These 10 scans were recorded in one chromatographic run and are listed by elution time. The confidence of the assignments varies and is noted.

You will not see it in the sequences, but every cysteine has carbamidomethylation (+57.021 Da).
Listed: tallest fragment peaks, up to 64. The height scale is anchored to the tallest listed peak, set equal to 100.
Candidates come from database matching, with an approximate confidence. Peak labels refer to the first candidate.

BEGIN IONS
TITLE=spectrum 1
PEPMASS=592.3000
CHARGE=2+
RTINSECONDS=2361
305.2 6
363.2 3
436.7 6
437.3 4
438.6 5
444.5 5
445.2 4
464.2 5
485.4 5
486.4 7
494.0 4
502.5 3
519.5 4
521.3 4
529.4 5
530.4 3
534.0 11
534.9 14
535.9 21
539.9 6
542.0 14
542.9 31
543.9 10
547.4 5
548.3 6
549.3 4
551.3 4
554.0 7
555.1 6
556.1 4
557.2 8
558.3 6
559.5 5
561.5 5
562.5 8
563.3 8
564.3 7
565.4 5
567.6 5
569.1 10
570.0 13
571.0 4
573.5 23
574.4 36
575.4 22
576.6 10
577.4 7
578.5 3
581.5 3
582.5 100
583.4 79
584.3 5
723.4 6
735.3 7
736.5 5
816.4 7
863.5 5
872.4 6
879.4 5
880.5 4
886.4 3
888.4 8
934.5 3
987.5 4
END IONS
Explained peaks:
305.2  y3 +ASK
521.3  y5 +TD
735.3  y7 +DV
888.4  y8 +H(ox)
987.5  y9 +V
542.9  y10(2+) +P
879.4  b8
534.0  y10-H2O(2+)
Leading candidate: VPVH(ox)DVTDASK [50%] or VP(ox)VHDVTDASK [35%]
From protein: Filamin-A (FLNA, P21333) | Position in protein: 1440-1450

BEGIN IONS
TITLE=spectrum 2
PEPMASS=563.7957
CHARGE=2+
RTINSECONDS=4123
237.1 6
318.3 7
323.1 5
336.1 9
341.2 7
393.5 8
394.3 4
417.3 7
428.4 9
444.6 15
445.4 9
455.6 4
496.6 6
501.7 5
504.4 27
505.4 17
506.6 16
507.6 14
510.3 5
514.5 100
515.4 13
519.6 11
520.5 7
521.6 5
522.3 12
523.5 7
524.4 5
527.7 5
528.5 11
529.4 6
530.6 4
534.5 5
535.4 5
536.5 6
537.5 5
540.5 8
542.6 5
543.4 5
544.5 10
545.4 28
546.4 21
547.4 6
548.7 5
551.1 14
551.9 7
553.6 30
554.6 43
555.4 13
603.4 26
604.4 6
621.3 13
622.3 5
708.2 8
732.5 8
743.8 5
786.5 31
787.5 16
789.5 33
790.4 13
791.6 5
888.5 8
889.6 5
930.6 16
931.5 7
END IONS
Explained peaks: no ion series assigned
Leading candidate: unidentified

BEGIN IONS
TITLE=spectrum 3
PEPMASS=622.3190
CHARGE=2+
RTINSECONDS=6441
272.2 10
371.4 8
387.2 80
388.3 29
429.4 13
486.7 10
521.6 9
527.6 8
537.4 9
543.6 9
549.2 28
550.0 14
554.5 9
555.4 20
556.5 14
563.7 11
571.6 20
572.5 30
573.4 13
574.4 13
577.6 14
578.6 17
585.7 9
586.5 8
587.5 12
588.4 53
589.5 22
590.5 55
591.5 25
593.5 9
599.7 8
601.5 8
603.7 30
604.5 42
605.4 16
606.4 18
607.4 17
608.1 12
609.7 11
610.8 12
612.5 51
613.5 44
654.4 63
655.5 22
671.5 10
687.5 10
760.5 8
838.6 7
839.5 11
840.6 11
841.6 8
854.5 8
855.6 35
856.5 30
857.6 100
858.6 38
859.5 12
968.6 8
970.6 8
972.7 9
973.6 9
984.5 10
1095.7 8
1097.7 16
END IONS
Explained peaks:
590.5  y4
760.5  y6 +AV
857.6  y7 +P
429.4  y7(2+)
972.7  y8 +D
272.2  b3 +VGD
387.2  b4 +D
555.4  b6 +PA
654.4  b7 +V
984.5  b9 +W(ox)Q
1097.7  b10 +L
371.4  y3-NH3
572.5  y4-H2O
537.4  b6-H2O
838.6  b8-H2O
591.5  y4+i
655.5  b7+i
858.6  y7+i
Leading candidate: VGDDPAVW(ox)QLK [90%]
Calculated monoisotopic mass: 1242.6245 Da | Mass error: -0.8 ppm | Intensity explained: 40% | From protein: Talin-1 (TLN1, Q9Y490) | Position in protein: 2105-2115

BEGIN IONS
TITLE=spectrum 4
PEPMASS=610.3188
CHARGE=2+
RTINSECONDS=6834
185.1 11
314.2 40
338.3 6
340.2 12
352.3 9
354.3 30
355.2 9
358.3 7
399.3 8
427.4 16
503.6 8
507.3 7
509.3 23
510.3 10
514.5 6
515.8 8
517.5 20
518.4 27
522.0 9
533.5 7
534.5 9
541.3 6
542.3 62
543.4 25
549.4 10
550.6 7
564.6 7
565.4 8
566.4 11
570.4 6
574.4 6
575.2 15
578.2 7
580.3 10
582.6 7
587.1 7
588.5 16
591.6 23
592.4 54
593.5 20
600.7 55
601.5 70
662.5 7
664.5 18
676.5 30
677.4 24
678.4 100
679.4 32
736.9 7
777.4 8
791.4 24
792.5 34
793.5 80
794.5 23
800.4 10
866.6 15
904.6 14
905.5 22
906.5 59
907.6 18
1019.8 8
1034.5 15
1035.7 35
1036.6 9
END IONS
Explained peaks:
338.3  y2 +YR
565.4  y4 +NL
678.4  y5 +P(ox)
793.5  y6 +D
906.5  y7 +L
1035.7  y8 +E
518.4  y8(2+)
185.1  b2 +AL
314.2  b3 +E
427.4  b4 +L
542.3  b5 +D
399.3  a4
601.5  precursor-H2O(2+)
543.4  b5+i
679.4  y5+i
794.5  y6+i
907.6  y7+i
1036.6  y8+i
Leading candidate: ALELDP(ox)NLYR [65%]

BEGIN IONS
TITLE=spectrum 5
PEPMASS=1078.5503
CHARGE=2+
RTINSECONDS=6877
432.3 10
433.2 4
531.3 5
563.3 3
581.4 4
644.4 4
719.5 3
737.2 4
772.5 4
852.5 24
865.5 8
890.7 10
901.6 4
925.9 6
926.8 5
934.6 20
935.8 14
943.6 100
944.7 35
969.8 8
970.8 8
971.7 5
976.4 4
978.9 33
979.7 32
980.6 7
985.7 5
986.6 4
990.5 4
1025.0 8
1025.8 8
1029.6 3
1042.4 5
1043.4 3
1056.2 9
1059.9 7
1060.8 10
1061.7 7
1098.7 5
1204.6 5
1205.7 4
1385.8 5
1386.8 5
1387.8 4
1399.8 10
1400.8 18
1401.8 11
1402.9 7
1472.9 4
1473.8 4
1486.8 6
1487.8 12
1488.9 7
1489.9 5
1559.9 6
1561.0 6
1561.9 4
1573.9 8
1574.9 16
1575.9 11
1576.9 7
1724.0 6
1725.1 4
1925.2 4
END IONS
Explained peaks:
432.3  y4
531.3  y5 +V
644.4  y6 +L
772.5  y7 +Q
901.6  y8 +E
1029.6  y9 +Q
943.6  y17(2+)
581.4  b6
1925.2  b18
563.3  b6-H2O
433.2  y4+i
Leading candidate: VVAPTISSP(ox)VCQEQLVEAGR [65%]

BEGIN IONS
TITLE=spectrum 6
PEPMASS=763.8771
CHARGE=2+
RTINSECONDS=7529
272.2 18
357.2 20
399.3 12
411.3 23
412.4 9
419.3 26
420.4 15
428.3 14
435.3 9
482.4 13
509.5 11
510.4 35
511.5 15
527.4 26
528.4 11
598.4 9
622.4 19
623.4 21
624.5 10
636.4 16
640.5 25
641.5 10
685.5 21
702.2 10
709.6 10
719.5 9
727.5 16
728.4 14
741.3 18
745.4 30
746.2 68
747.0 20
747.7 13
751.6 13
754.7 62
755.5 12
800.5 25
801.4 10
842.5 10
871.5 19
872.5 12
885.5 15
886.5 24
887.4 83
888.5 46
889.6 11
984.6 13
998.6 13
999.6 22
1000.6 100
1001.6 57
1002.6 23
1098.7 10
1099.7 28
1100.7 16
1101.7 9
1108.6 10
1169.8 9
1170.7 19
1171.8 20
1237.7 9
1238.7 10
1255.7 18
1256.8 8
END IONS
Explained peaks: no ion series assigned
Leading candidate: unknown

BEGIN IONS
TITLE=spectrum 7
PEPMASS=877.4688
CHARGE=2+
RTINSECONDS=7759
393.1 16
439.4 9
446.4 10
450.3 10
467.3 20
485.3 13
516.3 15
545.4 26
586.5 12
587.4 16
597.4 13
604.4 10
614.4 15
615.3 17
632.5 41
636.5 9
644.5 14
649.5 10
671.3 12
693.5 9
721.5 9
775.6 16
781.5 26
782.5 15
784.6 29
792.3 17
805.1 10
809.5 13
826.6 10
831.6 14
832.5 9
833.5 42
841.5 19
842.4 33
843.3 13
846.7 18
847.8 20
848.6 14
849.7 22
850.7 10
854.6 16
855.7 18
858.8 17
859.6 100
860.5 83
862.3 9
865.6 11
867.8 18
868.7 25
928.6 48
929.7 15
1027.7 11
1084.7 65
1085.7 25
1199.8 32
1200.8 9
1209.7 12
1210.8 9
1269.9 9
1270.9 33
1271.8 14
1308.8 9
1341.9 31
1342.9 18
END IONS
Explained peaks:
446.4  y4
545.4  y5 +V
644.5  y6 +V
781.5  y7 +H
928.6  y8 +F
1027.7  y9 +V
1084.7  y10 +G
1199.8  y11 +N(deam)
1270.9  y12 +A
1341.9  y13 +A
842.4  y16(2+) +NNI
826.6  b9
1209.7  b12 +FHV
1308.8  b13 +V
467.3  b5-NH3
809.5  b9-NH3
868.7  precursor-H2O(2+)
782.5  y7+i
929.7  y8+i
1085.7  y10+i
1200.8  y11+i
1210.8  b12+i
1271.8  y12+i
1342.9  y13+i
Leading candidate: ANNIAAN(deam)GVFHVVTGLR [95%]
Calculated monoisotopic mass: 1752.9271 Da | Mass error: -2.3 ppm | Intensity explained: 41% | From protein: Stabilin-1 (STAB1, Q9NY15) | Position in protein: 478-494

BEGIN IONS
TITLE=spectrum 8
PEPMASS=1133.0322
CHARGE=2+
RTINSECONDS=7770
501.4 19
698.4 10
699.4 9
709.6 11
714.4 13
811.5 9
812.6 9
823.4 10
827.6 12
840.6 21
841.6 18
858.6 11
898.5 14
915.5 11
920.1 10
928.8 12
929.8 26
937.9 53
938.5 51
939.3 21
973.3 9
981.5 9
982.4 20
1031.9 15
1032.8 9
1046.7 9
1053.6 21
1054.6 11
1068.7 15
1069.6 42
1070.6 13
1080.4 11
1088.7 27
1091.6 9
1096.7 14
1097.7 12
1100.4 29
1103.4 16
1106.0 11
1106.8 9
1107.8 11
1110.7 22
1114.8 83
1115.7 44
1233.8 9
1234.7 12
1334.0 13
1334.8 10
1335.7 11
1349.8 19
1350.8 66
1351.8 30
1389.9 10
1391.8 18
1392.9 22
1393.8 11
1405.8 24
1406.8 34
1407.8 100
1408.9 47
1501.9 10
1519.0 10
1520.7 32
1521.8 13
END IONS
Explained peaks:
698.4  y6
811.5  y7 +L
1053.6  y9 +NQ
1350.8  y12 +P(ox)LA
1407.8  y13 +G
1520.7  y14 +L
938.5  y17(2+) +PEE
858.6  b8
915.5  b9 +G
840.6  b8-H2O
898.5  b9-NH3
1054.6  y9+i
1351.8  y12+i
1408.9  y13+i
1521.8  y14+i
Leading candidate: SNTSPEELGP(ox)LANQLTSDYGR [65%]

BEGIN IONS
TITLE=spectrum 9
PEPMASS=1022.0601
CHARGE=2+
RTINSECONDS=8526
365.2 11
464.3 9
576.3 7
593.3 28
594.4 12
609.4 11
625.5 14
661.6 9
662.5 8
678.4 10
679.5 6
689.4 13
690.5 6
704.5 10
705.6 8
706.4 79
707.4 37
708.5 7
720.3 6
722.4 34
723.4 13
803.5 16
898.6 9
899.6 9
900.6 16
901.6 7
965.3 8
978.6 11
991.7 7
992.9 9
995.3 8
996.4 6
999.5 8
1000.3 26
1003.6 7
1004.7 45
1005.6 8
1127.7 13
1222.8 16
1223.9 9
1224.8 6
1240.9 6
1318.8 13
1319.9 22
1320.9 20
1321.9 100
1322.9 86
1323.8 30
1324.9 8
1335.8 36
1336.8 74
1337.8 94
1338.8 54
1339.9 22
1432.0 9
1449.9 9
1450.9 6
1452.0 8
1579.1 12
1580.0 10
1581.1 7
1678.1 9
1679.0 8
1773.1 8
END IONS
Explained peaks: no ion series assigned
Leading candidate: unassigned

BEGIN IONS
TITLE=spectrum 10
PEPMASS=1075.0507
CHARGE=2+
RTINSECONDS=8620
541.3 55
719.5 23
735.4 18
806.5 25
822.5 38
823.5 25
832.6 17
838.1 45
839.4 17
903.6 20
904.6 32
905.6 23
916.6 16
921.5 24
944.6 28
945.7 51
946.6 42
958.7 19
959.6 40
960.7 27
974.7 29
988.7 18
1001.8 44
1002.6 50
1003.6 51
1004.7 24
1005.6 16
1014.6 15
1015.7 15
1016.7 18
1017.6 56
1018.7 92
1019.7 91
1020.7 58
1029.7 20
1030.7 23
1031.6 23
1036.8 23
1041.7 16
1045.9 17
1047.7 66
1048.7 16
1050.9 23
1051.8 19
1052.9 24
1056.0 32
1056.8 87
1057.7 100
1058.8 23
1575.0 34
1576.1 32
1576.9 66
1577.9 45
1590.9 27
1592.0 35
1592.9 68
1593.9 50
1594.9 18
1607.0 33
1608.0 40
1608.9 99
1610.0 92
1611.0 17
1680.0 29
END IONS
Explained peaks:
735.4  y7
822.5  y8 +S
921.5  y9 +V
1608.9  y16
1680.0  y17 +A
541.3  b5
1030.7  b10
903.6  y9-H2O
1590.9  y16-H2O
823.5  y8+i
1610.0  y16+i
Leading candidate: EINLAP(ox)DSSSVVVSGLM(ox)VATK [35%]

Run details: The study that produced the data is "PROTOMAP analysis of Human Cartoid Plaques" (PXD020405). The sample is from Homo sapiens. 100 µg protein extract separated on 10% SDS-PAGE; each lane cut into 22 bands, in-gel trypsin digestion; label-free LC-MS/MS on LTQ or LTQ Orbitrap Velos. Sample details: material: carotid atherosclerotic plaque tissue; clinical group: carotid atherosclerosis; method: SDS-PAGE in-gel tryptic digest, label-free LC-MS/MS; fraction: gel band 1. The enzyme used for digestion was trypsin. The technique used to fragment the peptides was CID. The fragment scans are low resolution (about ±0.5 m/z).